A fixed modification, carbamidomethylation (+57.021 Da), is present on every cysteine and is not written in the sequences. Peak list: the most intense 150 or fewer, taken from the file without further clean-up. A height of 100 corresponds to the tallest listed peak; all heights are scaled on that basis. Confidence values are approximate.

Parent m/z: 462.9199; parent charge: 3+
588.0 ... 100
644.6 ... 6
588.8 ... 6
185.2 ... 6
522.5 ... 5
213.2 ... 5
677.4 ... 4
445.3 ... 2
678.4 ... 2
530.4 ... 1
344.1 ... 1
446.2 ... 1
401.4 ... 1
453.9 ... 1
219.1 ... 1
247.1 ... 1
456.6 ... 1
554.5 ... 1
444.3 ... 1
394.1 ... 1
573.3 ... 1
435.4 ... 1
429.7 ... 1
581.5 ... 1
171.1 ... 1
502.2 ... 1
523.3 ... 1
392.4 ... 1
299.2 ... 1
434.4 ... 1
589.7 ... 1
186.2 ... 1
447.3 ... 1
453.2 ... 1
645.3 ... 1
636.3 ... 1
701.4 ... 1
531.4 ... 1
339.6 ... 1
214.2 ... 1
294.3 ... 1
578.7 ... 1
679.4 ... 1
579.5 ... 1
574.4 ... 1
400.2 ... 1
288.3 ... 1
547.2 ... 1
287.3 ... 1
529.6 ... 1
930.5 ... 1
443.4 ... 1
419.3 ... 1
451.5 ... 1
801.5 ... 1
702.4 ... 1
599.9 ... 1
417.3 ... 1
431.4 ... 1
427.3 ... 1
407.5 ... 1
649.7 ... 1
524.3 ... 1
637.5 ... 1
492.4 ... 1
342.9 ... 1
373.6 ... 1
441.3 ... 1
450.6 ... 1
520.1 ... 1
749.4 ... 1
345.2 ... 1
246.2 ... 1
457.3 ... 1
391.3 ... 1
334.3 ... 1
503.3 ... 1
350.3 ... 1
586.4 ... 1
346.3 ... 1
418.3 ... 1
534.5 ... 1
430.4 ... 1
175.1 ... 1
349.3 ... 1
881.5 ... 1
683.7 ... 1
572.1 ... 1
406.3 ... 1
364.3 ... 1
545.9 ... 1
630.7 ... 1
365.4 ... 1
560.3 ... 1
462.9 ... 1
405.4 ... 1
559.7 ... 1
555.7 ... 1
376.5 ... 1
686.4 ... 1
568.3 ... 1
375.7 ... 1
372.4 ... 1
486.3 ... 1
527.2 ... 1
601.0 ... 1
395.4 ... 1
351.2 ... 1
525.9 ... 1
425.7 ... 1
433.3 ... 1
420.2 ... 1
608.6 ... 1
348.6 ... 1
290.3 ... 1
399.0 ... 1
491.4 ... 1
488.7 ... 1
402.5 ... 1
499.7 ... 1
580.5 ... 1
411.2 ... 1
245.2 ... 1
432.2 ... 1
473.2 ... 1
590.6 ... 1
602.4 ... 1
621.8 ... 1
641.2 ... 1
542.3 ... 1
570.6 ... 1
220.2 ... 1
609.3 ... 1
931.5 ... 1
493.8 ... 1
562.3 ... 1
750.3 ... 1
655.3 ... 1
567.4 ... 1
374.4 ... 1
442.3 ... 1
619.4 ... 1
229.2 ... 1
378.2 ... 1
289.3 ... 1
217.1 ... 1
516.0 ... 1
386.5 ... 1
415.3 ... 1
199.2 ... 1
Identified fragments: 185.2 -> a2, 213.2 -> b2, 522.5 -> y9^2, 588.0 -> y10^2, 644.6 -> y11^2
Assignment: VIMLEDLAAHFK
Probability correct: 90%
Mods: none | Monoisotopic mass: 1385.7377 Da | Intensity explained: 69% | Backbone bonds with an ion: 3 of 11 | Neutral mass: 1385.738 Da

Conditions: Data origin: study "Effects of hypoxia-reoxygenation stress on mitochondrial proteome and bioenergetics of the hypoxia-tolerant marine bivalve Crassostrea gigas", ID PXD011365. Taxon: Magallana gigas. The sample: material: gill mitochondria; extract: phosphoprotein-enriched mitochondrial proteins. The peptides come from proteins digested with trypsin. Fragment masses are of low resolution, good to about 0.5 m/z.